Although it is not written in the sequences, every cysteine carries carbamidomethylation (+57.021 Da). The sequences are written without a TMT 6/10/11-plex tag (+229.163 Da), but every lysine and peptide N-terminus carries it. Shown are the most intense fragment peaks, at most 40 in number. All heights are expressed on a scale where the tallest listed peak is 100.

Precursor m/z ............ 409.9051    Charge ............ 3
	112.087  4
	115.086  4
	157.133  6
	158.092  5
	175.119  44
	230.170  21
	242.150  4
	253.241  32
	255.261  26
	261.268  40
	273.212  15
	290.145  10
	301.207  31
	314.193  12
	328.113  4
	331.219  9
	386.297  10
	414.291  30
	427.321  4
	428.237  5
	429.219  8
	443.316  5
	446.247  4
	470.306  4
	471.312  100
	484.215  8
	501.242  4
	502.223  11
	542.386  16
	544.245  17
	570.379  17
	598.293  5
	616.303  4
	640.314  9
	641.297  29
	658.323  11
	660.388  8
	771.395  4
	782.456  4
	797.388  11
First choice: AIGVPDDRR
Est. probability: 99%
Not ruled out: n/a
Modified residues: only the fixed ones; Elemental formula: C49[13C]4H91N16[15N]O16; Calculated mass: 1226.6934 Da; Intensity explained: 72%; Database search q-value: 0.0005; Taxon: Mytilus galloprovincialis; Measured neutral mass: 1226.693 Da
Explained peaks: 112.087 [imm(R-NH3)], 158.092 [y1-NH3+], 175.119 [y1+], 230.170 [tag ion], 273.212 [a1+], 301.207 [b1+], 314.193 [y2-NH3+], 328.113 [internal PDD], 331.219 [y2+], 386.297 [a2+], 414.291 [b2+], 428.237 [y3-H2O+], 429.219 [y3-NH3+], 443.316 [a3+], 446.247 [y3+], 471.312 [b3+], 484.215 [internal PDDR], 542.386 [a4+], 544.245 [y4-NH3+], 570.379 [b4+], 640.314 [y5-H2O+], 641.297 [y5-NH3+], 658.323 [y5+], 782.456 [b6+], 797.388 [y7-NH3+]

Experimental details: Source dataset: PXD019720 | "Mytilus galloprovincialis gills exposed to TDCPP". The biological material was derived from Mytilus galloprovincialis. Recorded for this sample: run type: fraction series; material: gills; mixed conditions: control, solvent control (acetone) and TDCPP 10 µg/L at 7 and 28 days; extract: high pH reversed-phase peptide fraction; fraction: fraction 3. Digestion was done with trypsin. MS instrument: LTQ Orbitrap Elite.